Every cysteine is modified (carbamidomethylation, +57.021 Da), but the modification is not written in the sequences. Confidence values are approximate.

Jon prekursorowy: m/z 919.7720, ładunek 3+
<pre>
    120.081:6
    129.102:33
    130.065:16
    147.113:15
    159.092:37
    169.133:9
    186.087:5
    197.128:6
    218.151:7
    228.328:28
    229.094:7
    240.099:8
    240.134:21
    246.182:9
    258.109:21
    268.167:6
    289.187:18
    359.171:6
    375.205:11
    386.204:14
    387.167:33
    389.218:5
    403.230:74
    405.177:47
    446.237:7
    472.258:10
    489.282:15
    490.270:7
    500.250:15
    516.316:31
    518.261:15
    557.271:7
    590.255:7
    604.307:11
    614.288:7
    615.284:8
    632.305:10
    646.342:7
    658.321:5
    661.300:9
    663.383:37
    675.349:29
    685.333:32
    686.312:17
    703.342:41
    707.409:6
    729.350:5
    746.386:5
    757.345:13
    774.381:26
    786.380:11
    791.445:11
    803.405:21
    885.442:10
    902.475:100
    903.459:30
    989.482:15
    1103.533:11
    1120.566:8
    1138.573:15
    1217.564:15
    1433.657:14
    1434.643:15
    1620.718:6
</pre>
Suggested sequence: EKPVATVNNNAWSENNWQADGWVK
Probability correct: 0.90
Chemical formula: C122H177N35O39
Cleavages seen: 11 of 23
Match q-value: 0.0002
Protein: PilC1 (pilC1, B6SE66)
Measured neutral mass: 2756.294 Da
Ions assigned:
129.102  y1-H2O
147.113  y1
159.092  W immonium
240.134  b2-H2O
246.182  y2
268.167  internal-PVA
386.204  internal-ATVN
472.258  y4-NH3
489.282  y4
604.307  y5
658.321  y6-NH3
675.349  y6
707.409  b7-H2O
786.380  y7-NH3
803.405  y7
989.482  y8
1103.533  y9
1120.566  b11-H2O
1138.573  b11
1217.564  y10
1433.657  y12

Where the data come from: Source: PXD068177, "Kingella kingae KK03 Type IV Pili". The analysed material came from Kingella kingae PYKK081. Recorded for this sample: strain: KK03; genotype: wild type; material: purified type IV pili; medium: chocolate agar. Peptides were generated by digestion with trypsin. The mass spectrometer used for acquisition was Orbitrap Exploris 480.